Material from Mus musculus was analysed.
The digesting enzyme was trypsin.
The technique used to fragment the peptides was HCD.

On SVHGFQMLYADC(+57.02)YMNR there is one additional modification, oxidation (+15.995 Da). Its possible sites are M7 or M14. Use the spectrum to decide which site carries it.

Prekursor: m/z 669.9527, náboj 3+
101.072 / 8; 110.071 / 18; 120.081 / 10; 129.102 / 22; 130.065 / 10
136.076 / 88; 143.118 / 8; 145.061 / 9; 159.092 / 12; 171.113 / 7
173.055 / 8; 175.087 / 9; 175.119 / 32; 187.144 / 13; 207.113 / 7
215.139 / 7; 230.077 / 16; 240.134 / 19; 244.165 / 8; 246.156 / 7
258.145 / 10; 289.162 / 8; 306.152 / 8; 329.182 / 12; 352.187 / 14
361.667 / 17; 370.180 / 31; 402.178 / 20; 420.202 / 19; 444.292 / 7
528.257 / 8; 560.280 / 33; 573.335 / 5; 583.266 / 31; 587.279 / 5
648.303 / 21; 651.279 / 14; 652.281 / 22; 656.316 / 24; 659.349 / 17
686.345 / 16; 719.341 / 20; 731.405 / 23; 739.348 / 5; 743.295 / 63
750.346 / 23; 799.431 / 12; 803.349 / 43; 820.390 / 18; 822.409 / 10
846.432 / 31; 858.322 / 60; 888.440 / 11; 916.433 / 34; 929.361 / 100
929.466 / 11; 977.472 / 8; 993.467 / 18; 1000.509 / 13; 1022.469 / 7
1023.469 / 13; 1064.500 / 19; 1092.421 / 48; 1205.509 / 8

Site assignment: M7 (SVHGFQM(+15.99)LYADC(+57.02)YMNR). Ion(s) y5 at 743.295, y6 at 858.322 and y7 at 929.361: match for M7, no match for M14.

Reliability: 0.99
Fragment annotation: 175.119 is y1, 289.162 is y2, 420.202 is y3, 583.266 is y4, 743.295 is y5, 858.322 is y6, 929.361 is y7, 1092.421 is y8, 1205.509 is y9, 528.257 is b5, 656.316 is b6, 803.349 is b7, 402.178 is b7²⁺, 916.433 is b8, 739.348 is b7-CH4SO, 888.440 is a8, 101.072 is immonium Q, 110.071 is immonium H, 120.081 is immonium F, 136.076 is immonium Y